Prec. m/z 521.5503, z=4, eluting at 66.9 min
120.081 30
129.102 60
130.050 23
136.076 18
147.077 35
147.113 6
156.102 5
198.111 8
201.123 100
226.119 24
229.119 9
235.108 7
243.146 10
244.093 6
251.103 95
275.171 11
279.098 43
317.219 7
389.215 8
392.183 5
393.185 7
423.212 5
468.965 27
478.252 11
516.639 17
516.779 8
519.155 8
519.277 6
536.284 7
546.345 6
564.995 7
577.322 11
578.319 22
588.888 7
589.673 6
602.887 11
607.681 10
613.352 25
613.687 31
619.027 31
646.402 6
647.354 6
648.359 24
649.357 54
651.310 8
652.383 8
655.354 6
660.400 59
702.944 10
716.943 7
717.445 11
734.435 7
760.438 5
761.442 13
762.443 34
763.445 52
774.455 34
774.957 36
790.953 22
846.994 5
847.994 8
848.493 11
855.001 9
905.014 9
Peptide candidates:
1) DIARAQIKRLPGIDFNKQ (prob. 90%)
Modifications: none
Molecular formula: C92H155N29O26
Precursor error: +1.1 ppm
Intensity explained: 38%
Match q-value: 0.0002
Protein match: Mediator of RNA polymerase II transcription subunit 9 (LOC113504529, A0A7E5WPH9)
Protein positions: 66-83
Taxon: Trichoplusia ni
Precursor neutral mass: 2082.172 Da
Explained peaks: 120.081 -> imm. F | 130.050 -> y1-NH3 | 147.077 -> y1 | 201.123 -> a2 | 229.119 -> b2 | 275.171 -> y2 | 389.215 -> y3 | 516.639 -> b14(3+) | 536.284 -> y4 | 619.027 -> y16(3+) | 651.310 -> y5 | 655.354 -> b6 | 660.400 -> b12(2+) | 716.943 -> b13(2+) | 717.445 -> b13(2+) M+1 | 774.455 -> b14(2+) | 774.957 -> b14(2+) M+1 | 847.994 -> b15(2+) | 848.493 -> b15(2+) M+1 | 905.014 -> b16(2+)

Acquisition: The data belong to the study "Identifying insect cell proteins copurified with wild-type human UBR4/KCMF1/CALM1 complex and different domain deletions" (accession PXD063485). This one is from Trichoplusia ni. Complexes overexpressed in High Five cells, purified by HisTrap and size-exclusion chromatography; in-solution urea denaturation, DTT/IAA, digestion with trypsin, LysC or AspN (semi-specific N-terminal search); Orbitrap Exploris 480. Sample details: strain: High Five cells; material: purified recombinant human UBR4/KCMF1/CALM1 complex with copurified insect proteins; extract: HisTrap affinity and size-exclusion purification. The protease here was Asp-N. The instrument in this experiment was Orbitrap Exploris 480; ions were fragmented by HCD.